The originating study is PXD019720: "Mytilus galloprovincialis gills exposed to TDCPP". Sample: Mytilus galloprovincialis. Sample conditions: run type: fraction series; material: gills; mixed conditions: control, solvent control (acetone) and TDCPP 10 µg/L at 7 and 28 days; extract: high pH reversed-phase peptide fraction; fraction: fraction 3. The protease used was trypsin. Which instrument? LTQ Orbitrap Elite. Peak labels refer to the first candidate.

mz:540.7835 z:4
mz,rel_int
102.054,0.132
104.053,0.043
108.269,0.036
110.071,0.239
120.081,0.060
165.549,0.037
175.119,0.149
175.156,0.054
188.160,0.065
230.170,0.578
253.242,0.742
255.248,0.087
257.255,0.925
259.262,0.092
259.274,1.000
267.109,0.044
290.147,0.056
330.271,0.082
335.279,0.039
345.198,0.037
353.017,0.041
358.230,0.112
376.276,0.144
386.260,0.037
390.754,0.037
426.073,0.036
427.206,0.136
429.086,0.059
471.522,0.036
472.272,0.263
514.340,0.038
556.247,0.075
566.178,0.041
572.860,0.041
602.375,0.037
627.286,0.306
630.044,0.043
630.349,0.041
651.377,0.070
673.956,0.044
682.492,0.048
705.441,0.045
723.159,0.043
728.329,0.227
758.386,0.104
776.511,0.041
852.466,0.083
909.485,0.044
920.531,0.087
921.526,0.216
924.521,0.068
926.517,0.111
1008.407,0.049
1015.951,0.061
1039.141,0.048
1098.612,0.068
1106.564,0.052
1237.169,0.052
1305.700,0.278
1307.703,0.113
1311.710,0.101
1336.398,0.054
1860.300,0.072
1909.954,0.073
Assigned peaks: 102.054: immonium E | 104.053: immonium M | 110.071: immonium H | 175.119: y1 | 230.170: intact tag | 290.147: y2 | 358.230: b1 | 427.206: y3 | 472.272: b2 | 556.247: y4 | 627.286: y5 | 651.377: b7++ | 728.329: y6
Proposed peptides:
- [TMT6plex]-QNLK[TMT6plex]ETEMTAEHDR | high
PTMs: a TMT 6/10/11-plex tag on the N-terminus and a TMT 6/10/11-plex tag on K4
Theoretical neutral mass: 2159.1047 Da
Explained intensity: 29%
Bonds covered: 9 of 13
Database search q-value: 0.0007
Protein match: Uncharacterized protein (MGAL_10B076897, A0A8B6DI09)
Organism: Mytilus galloprovincialis
Observed mass: 2159.105 Da